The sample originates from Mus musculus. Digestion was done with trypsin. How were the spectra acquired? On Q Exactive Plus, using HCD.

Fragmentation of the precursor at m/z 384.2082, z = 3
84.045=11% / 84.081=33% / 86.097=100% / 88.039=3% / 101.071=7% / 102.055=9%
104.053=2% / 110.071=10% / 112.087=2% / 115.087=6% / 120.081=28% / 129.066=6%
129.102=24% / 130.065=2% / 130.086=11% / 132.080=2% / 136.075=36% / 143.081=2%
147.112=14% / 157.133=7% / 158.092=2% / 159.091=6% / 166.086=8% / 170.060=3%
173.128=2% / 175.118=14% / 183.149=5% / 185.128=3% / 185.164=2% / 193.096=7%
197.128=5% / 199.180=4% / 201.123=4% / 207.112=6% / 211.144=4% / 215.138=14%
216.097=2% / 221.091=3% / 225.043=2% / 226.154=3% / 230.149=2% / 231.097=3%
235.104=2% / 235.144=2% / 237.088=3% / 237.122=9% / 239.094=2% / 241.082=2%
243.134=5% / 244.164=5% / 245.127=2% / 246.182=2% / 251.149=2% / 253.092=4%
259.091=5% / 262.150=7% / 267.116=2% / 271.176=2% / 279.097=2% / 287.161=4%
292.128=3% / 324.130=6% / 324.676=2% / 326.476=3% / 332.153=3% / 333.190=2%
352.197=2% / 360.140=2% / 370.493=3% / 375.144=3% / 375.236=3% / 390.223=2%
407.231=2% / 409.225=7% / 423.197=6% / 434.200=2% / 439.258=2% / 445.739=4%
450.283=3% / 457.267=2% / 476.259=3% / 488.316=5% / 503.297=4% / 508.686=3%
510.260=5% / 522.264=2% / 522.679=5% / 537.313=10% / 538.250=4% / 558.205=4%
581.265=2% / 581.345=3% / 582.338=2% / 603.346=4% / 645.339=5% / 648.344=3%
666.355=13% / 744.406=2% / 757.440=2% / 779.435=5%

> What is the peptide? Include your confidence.
LEEIESFRK
Posterior probability: 99%
Competing matches: none

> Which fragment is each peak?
{"86.097": "L/I immonium", "84.081": "K-NH3 immonium", "120.081": "F immonium", "129.102": "y1-H2O", "215.138": "a2", "147.112": "y1", "666.355": "y5", "130.086": "y1-NH3", "84.045": "E-H2O immonium", "537.313": "y4", "102.055": "E immonium", "510.260": "y8-H2O²⁺", "243.134": "b2", "779.435": "y6", "445.739": "y7-H2O²⁺", "648.344": "y5-H2O", "450.283": "y3", "112.087": "R-NH3 immonium", "324.676": "y5-H2O²⁺", "390.223": "y6²⁺"}

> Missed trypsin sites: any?
Cleavage did not occur after R8; the total is 1.

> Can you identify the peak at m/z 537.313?
The annotation at m/z 537.313 is y4, which stands for the last 4 residues (SFRK), charge 1+.

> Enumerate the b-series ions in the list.
b2.